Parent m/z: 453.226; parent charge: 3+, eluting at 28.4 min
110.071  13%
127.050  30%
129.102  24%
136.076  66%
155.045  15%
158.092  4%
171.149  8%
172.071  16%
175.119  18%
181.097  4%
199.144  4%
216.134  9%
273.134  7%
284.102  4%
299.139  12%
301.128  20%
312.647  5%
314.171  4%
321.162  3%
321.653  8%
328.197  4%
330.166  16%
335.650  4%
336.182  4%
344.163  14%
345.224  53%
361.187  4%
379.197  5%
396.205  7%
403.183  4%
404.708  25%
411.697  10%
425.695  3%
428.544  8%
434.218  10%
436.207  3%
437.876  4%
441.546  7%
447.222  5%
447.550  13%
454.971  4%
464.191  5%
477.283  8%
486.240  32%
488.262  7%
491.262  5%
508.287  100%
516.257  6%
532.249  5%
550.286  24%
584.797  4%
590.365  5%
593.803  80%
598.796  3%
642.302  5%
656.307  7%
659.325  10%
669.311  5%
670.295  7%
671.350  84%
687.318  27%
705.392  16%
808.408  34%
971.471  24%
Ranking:
  GNSKYHYYGIR (confidence 70%)
  GNSKYHYYGLR (confidence 25%)
The sequence fits with Ile and with Leu.
Fragment matches for the leading candidate: Imm-H at 110.071 | Imm-Y at 136.076 | b2-NH3+ at 155.045 | y1-NH3+ at 158.092 | b2+ at 172.071 | y1+ at 175.119 | internal-SK at 216.134 | internal-YH-CO at 273.134 | internal-YH at 301.128 | y3-NH3+ at 328.197 | b6-NH3++ at 335.650 | y5++ at 336.182 | b6++ at 344.163 | y3+ at 345.224 | internal-SKY-H2O at 361.187 | internal-SKY at 379.197 | y9+++ at 396.205 | y6++ at 404.708 | b7++ at 425.695 | y10+++ at 434.218 | prec-H2O+++ at 447.222 | prec-NH3+++ at 447.550 | internal-YHY at 464.191 | y7++ at 486.240 | y4-NH3+ at 491.262 | y4+ at 508.287 | internal-SKYH at 516.257 | b5-H2O+ at 532.249 | y8++ at 550.286 | y9-H2O++ at 584.797 | y9++ at 593.803 | a6+ at 659.325 | b6-H2O+ at 669.311 | b6-NH3+ at 670.295 | y5+ at 671.350 | b6+ at 687.318 | y6+ at 808.408 | y7+ at 971.471

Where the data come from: Taxon: Homo sapiens. The protease here was trypsin. Fragmentation mode: HCD.